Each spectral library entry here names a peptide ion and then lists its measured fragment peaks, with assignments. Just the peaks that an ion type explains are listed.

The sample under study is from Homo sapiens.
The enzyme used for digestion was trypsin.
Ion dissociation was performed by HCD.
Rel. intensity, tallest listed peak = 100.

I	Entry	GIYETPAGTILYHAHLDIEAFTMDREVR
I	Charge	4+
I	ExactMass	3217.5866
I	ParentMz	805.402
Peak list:
(120.080 17) imm(F)
(136.075 100) imm(Y)
(143.117 48) a2
(159.076 7) internal GT
(171.112 23) b2
(175.118 24) y1
(201.122 11) internal LD-CO
(209.102 12) internal HA
(212.102 34) internal AGT-H2O
(215.137 7) internal TI
(226.117 17) internal PAG
(229.117 7) internal LD
(230.113 7) internal AGT
(254.149 10) internal GTI-H2O
(265.118 20) internal YE-CO
(272.159 11) internal GTI
(274.186 17) y2
(280.167 10) y4(2+)
(293.113 37) internal YE
(327.165 28) internal TPAG
(334.175 12) b3
(394.158 11) internal YET
(440.248 11) internal PAGTI
(536.270 8) a5
(553.334 11) internal PAGTIL
(559.329 14) y4
(562.777 14) y9(2+)
(564.266 7) b5
(647.318 14) y16(3+)
(683.842 17) y11(2+)
(701.674 8) y17(3+)
(739.368 14) y18(3+)
(777.057 8) y19(3+)
(797.896 12) y13(2+)
(810.743 9) y20(3+)
(829.752 24) y21(3+)
(853.431 19) y22(3+)
(866.427 28) y14(2+)
(885.779 70) y23(3+)
(901.941 37) y15(2+)
(919.472 9) y24(3+)
(961.469 8) y16-H2O(2+)
(970.472 59) y16(2+)
(1039.014 7) b19-H2O(2+)
(1052.004 51) y17(2+)
(1108.546 49) y18(2+)
(1165.087 23) y19(2+)
(1215.620 13) y20(2+)
(1244.128 20) y21(2+)
(1279.649 26) b12
(1328.175 13) y23(2+)
(1366.688 7) y11
END
Assignment confidence: high